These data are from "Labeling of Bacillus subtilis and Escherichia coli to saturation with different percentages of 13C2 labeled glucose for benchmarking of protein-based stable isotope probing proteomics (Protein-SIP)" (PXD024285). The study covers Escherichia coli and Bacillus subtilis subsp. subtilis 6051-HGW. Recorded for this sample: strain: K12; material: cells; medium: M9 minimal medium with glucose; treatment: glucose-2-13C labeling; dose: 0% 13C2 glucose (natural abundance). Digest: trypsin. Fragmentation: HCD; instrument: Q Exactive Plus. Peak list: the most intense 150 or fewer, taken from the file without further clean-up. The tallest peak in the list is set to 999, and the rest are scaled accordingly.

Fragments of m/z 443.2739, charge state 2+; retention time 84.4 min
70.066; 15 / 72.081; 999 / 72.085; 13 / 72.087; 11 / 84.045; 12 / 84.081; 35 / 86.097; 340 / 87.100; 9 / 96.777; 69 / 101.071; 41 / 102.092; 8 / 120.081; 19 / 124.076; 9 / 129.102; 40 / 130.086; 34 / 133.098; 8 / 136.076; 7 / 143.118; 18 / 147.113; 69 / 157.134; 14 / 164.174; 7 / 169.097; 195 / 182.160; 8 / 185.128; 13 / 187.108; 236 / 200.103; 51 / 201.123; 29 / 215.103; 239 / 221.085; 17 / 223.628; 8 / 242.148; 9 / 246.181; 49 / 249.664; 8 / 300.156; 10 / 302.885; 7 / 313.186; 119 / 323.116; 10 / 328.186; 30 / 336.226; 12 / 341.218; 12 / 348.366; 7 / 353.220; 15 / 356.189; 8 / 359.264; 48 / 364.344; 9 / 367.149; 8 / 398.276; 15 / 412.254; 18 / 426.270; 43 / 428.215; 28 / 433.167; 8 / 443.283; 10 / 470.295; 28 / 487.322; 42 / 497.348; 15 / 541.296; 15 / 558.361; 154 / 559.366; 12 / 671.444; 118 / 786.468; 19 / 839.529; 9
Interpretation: VDLAQLVK
Probability: 99%
Modified residues: none | Precursor error: +0.1 ppm | Bonds covered: 7 of 7 | Species: Escherichia coli | Precursor neutral mass: 884.533 Da
Peak labels: 72.081 = Imm-V | 86.097 = Imm-L/I | 215.103 = b2 | 187.108 = a2 | 558.361 = y5 | 313.186 = internal LAQ | 671.444 = y6 | 147.113 = y1 | 200.103 = internal AQ | 246.181 = y2 | 359.264 = y3 | 426.270 = internal LAQL | 487.322 = y4 | 101.071 = Imm-Q | 129.102 = y1-H2O | 84.081 = Imm-K-NH3 | 130.086 = y1-NH3 | 328.186 = b3 | 428.215 = internal DLAQ | 470.295 = y4-NH3 | 786.468 = y7 | 412.254 = internal AQLV | 157.134 = internal LA-CO | 185.128 = internal LA | 336.226 = y6++ | 559.366 = y5 13C | 341.218 = internal QLV | 84.045 = Imm-Q-NH3 | 300.156 = internal DLA | 242.148 = internal QL | 87.100 = Imm-L/I 13C